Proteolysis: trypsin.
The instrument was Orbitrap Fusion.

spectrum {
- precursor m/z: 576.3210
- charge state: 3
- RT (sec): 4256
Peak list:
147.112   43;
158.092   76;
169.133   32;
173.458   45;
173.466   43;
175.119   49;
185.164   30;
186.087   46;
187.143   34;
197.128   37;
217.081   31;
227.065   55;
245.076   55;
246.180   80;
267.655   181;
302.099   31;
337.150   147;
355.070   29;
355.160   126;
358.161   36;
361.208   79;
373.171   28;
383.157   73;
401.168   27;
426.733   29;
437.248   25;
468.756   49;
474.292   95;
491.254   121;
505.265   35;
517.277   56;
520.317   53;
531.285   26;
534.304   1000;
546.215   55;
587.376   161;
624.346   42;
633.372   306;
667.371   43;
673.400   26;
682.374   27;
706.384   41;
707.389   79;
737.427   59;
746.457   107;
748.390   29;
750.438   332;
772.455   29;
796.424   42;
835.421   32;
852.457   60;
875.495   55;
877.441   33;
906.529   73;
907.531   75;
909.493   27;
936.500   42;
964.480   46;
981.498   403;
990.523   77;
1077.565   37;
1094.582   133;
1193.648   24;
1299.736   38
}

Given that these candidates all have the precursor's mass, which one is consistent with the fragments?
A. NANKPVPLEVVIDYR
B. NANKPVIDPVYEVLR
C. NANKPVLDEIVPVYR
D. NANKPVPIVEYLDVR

C, peptide NANKPVLDEIVPVYR.

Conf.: high
Peak annotations: 175.119 = y1 | 437.248 = y3 | 534.304 = y4 | 267.655 = y4^2+ | 633.372 = y5 | 746.457 = y6 | 875.495 = y7 | 990.523 = y8 | 1299.736 = y11 | 186.087 = b2 | 624.346 = b6 | 737.427 = b7 | 852.457 = b8 | 426.733 = b8^2+ | 981.498 = b9 | 491.254 = b9^2+ | 1094.582 = b10 | 1193.648 = b11 | 517.277 = y4-NH3 | 835.421 = b8-NH3 | 964.480 = b9-NH3 | 1077.565 = b10-NH3 | 158.092 = a2 | 169.133 = internal PV-CO | 197.128 = internal PV | 217.081 = internal DE-CO | 227.065 = internal DE-H2O | 245.076 = internal DE | 358.161 = internal LDE